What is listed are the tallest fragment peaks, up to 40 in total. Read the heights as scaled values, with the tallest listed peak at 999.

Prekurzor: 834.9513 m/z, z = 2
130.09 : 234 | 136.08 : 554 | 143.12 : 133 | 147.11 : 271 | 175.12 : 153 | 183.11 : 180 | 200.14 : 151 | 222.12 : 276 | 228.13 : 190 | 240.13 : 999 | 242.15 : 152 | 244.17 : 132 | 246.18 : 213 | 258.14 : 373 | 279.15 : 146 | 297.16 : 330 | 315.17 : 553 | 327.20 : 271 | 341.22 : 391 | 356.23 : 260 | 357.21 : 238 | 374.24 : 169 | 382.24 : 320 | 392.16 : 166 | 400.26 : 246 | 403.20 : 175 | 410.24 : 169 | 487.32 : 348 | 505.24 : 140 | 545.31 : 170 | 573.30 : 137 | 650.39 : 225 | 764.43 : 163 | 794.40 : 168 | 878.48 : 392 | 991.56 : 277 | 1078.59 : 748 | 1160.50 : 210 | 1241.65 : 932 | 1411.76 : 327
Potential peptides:
1. EKGIYSLNNYLQVK | 99%
Modifications: none
Elemental formula: C76H121N19O23
Theoretical neutral mass: 1667.8883 Da
Share of listed intensity explained: 78%
Bond coverage: 12 of 13
From protein: aldehyde dehydrogenase (NAD(+)) (KK1_046552, A0A151QQW4)
Location: 509-522
Organism: Cajanus cajan
Neutral mass: 1667.888 Da
Peak labels:
130.09,y(1)-NH3
136.08,Y immonium
147.11,y(1)
200.14,internal LN-CO
228.13,internal LN
240.13,b(2)-H2O
242.15,internal LQ
246.18,y(2)
258.14,b(2)
297.16,b(3)-H2O
315.17,b(3)
341.22,internal LQV
356.23,y(3)-H2O
357.21,y(3)-NH3
374.24,y(3)
392.16,internal NNY
410.24,b(4)-H2O
487.32,y(4)
505.24,internal LNNY
573.30,b(5)-H2O
650.39,y(5)
764.43,y(6)
878.48,y(7)
991.56,y(8)
1078.59,y(9)
1241.65,y(10)
1411.76,y(12)

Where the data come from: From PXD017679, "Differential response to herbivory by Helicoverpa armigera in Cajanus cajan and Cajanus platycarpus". This sample is of Cajanus cajan origin. Protease for the digest: trypsin. For these measurements the instrument was Q Exactive HF.